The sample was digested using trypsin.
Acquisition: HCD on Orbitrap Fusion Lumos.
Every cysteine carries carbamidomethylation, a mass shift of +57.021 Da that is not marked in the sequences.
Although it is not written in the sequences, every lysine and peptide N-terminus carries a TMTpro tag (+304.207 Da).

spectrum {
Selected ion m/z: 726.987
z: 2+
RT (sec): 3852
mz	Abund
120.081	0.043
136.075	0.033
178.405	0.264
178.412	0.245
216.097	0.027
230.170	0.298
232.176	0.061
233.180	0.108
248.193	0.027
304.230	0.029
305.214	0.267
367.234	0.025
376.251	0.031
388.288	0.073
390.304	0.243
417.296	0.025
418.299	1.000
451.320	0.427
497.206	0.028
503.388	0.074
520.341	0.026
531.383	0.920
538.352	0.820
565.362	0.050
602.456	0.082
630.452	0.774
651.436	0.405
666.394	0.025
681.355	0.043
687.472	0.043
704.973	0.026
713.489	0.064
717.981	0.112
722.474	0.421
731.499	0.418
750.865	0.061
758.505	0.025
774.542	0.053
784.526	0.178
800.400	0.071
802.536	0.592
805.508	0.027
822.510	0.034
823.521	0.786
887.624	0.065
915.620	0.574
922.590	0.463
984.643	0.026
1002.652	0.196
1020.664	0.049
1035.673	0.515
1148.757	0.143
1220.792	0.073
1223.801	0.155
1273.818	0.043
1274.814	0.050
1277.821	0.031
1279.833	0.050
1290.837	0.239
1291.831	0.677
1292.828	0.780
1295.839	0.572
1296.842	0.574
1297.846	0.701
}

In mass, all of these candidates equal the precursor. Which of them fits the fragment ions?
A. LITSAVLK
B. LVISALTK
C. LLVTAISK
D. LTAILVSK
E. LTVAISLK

(C)
b and y ions matched in the spectrum: 6 for A, 6 for B, 14 for C, 6 for D and 6 for E.

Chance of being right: 99%
Assignments: [(305.214, "cleaved tag"), (390.304, "a1"), (418.299, "b1"), (451.320, "y1"), (503.388, "a2"), (520.341, "y2-H2O"), (531.383, "b2"), (538.352, "y2"), (602.456, "a3"), (630.452, "b3"), (651.436, "y3"), (713.489, "b4-H2O"), (717.981, "parent-H2O 2+"), (722.474, "y4"), (731.499, "b4"), (774.542, "a5"), (784.526, "b5-H2O"), (802.536, "b5"), (805.508, "y5-H2O"), (823.521, "y5"), (887.624, "a6"), (915.620, "b6"), (922.590, "y6"), (984.643, "b7-H2O"), (1002.652, "b7"), (1035.673, "y7")]